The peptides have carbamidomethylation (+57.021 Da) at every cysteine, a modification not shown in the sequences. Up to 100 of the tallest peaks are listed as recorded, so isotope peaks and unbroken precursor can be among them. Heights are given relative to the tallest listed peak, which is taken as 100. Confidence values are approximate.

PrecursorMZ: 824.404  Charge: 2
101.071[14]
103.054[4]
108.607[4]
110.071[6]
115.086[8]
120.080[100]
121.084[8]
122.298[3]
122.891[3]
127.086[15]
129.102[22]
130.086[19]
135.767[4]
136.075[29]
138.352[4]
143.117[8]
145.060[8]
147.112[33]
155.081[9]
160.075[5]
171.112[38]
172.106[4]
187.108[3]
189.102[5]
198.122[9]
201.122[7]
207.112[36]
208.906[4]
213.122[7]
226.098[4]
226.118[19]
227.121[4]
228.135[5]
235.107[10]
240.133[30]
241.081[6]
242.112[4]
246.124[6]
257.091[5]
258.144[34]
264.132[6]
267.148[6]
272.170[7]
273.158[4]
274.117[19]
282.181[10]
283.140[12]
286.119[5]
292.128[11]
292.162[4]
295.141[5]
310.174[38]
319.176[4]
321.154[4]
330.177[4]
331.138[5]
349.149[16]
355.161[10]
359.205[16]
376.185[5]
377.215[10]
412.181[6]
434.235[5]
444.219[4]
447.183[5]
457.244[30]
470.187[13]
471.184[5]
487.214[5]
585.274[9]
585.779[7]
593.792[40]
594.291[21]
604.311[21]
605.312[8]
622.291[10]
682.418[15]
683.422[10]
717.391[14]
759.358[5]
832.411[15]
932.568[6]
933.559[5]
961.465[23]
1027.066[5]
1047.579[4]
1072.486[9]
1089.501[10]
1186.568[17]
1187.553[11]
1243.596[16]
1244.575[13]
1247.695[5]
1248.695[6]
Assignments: 147.112 y1 +K, 310.174 y2 +Y, 457.244 y3 +F, 604.311 y4 +F, 717.391 y5 +L, 832.411 y6 +D, 961.465 y7 +E, 1089.501 y8 +Q, 1186.568 y9 +P, 593.792 y9 2+, 1243.596 y10 +G, 622.291 y10 2+, 171.112 b2 +IG, 258.144 b3 +S, 129.102 y1-H2O, 130.086 y1-NH3, 292.162 y2-H2O, 1072.486 y8-NH3, 585.274 y9-NH3 2+, 759.358 y13-NH3 2+, 240.133 b3-H2O, 444.219 b5-H2O, 143.117 a2, 127.086 internal-GP-CO, 145.060 internal-GS, 155.081 internal-GP, 198.122 internal-PQ-CO, 207.112 internal-SF-CO, 226.118 internal-PQ, 235.107 internal-SF, 267.148 internal-FF-CO, 274.117 internal-GSF-H2O, 283.140 internal-GPQ, 292.128 internal-GSF, 295.141 internal-FF, 349.149 internal-GSFG, 355.161 internal-PQE, 376.185 internal-DLF, 412.181 internal-GPQE, 470.187 internal-PQED, 101.071 immonium Q, 120.080 immonium F, 136.075 immonium Y, 121.084 immonium F 13C, 227.121 internal-PQ 13C, 585.779 y9-NH3 2+ 13C, 594.291 y9 2+ 13C, 605.312 y4 13C
Best hit: IGSFGPQEDLFFYK
Confidence in the match: 0.99
Modifications: none; Chemical formula: C80H110N16O22; Share of listed intensity explained: 76%; Backbone bonds with an ion: 12 of 13; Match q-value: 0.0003; Measured neutral mass: 1646.793 Da; Order taken from the database: I1-G2

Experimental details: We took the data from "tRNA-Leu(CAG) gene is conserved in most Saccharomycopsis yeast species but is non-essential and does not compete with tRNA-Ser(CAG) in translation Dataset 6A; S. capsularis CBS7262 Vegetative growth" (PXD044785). Sample origin: Saccharomycopsis capsularis. Experimental condition: strain: CBS7262; material: cells; time: vegetative growth, 3 days; medium: YPD agar. The digest was prepared with trypsin. Tandem mass spectra were obtained on Q Exactive by means of HCD fragmentation.